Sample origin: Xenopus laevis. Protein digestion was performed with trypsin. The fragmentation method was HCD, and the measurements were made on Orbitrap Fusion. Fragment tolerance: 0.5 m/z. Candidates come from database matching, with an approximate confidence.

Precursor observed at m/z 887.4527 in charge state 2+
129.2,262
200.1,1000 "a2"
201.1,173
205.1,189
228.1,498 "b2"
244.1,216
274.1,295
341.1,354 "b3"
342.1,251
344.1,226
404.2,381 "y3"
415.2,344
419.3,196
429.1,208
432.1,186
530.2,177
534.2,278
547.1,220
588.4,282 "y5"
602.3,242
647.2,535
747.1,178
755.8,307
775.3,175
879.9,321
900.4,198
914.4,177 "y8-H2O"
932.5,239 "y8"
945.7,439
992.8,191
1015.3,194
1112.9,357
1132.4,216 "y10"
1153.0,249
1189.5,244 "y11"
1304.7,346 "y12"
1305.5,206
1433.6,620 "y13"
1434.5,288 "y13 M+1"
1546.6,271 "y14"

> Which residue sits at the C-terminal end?
Arginine, written R.

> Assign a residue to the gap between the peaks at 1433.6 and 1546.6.
The two peaks differ by 113.0; this matches leucine or isoleucine (L/I), residue mass 113.1.

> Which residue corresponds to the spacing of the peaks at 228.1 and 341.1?
It works out to 113.0, which fits leucine or isoleucine (L/I) (residue mass 113.1).

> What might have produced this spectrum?
NILEDGSLNTEAITQR
Probability correct: 99%
Runners-up: none

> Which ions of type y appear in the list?
y3, y5, y8, y10, y11, y12, y13 and y14.